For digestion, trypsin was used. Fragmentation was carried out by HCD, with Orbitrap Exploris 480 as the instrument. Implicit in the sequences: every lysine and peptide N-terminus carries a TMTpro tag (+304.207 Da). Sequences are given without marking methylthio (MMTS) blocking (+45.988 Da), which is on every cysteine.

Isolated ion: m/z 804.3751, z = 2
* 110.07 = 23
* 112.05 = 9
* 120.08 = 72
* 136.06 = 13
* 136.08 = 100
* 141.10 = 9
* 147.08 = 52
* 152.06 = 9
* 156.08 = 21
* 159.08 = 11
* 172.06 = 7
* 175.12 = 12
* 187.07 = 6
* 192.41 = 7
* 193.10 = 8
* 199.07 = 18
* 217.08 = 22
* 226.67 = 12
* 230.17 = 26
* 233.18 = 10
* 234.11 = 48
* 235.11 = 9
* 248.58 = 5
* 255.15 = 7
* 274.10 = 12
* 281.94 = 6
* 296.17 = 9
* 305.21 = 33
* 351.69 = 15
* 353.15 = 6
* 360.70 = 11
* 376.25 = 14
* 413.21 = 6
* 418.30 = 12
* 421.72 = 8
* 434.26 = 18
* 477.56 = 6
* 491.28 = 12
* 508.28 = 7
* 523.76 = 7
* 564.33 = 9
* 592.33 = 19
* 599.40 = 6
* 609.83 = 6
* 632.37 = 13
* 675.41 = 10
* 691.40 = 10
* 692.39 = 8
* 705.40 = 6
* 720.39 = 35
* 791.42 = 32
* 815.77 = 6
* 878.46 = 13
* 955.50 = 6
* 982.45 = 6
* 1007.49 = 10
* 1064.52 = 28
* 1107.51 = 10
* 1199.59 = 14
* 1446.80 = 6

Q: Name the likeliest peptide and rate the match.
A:
#1 EGTQASEGYFSQ - very strong, 99%

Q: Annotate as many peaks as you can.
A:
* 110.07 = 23 ?
* 112.05 = 9 ?
* 120.08 = 72 imm. F
* 136.06 = 13 ?
* 136.08 = 100 imm. Y
* 141.10 = 9 ?
* 147.08 = 52 y1+
* 152.06 = 9 ?
* 156.08 = 21 ?
* 159.08 = 11 GT internal
* 172.06 = 7 ?
* 175.12 = 12 ?
* 187.07 = 6 EG internal
* 192.41 = 7 ?
* 193.10 = 8 ?
* 199.07 = 18 ?
* 217.08 = 22 y2-NH3+
* 226.67 = 12 ?
* 230.17 = 26 ?
* 233.18 = 10 ?
* 234.11 = 48 y2+
* 235.11 = 9 FS internal
* 248.58 = 5 ?
* 255.15 = 7 ?
* 274.10 = 12 SEG internal
* 281.94 = 6 ?
* 296.17 = 9 ?
* 305.21 = 33 whole tag
* 351.69 = 15 ?
* 353.15 = 6 ?
* 360.70 = 11 ?
* 376.25 = 14 ?
* 413.21 = 6 ?
* 418.30 = 12 ?
* 421.72 = 8 ?
* 434.26 = 18 b1+
* 477.56 = 6 ?
* 491.28 = 12 b2+
* 508.28 = 7 ?
* 523.76 = 7 ?
* 564.33 = 9 a3+
* 592.33 = 19 b3+
* 599.40 = 6 ?
* 609.83 = 6 ?
* 632.37 = 13 ?
* 675.41 = 10 ?
* 691.40 = 10 ?
* 692.39 = 8 a4+
* 705.40 = 6 ?
* 720.39 = 35 b4+
* 791.42 = 32 b5+
* 815.77 = 6 ?
* 878.46 = 13 b6+
* 955.50 = 6 ?
* 982.45 = 6 ?
* 1007.49 = 10 b7+
* 1064.52 = 28 b8+
* 1107.51 = 10 ?
* 1199.59 = 14 ?
* 1446.80 = 6 ?

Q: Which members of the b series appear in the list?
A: b1, b2, b3, b4, b5, b6, b7 and b8.

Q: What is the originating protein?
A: Drebrin (DBN1, Q16643), residues 589 to 600.